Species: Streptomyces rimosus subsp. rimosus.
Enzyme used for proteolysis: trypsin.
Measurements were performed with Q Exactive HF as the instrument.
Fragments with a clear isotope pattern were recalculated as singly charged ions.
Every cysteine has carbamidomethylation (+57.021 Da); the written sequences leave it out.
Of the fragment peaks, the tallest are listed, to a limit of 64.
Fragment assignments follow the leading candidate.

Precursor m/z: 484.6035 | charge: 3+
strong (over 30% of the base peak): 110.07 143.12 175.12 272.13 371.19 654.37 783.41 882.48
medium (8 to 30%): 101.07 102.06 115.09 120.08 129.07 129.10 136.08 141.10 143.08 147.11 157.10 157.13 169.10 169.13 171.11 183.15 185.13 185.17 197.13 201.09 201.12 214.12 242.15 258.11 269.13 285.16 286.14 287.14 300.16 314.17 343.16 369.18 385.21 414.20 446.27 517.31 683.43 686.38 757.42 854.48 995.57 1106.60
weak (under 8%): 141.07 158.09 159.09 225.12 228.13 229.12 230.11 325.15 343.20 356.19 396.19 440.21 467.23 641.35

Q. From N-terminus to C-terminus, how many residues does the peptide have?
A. 14 residues in total.

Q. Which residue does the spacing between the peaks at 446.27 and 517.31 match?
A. The interval measures 71.04 and matches alanine (A), residue mass 71.04.

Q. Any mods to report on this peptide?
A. Negative.

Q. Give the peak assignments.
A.
- 143.12: a2+
- 783.41: y7+
- 175.12: y1+
- 110.07: immonium H
- 654.37: y6+
- 882.48: y8+
- 171.11: b2+
- 101.07: immonium Q
- 517.31: y5+
- 102.06: immonium E
- 995.57: y9+
- 1106.60: y10-NH3+
- 269.13: internal GTQ-H2O
- 287.14: internal GTQ
- 446.27: y4+
- 440.21: b5-NH3+
- 343.20: internal TQL
- 641.35: y12++
- 230.11: internal AAS
- 228.13: b3+
- 158.09: y1-NH3+

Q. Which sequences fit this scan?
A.
  GIGTQLVEHAASLR 99%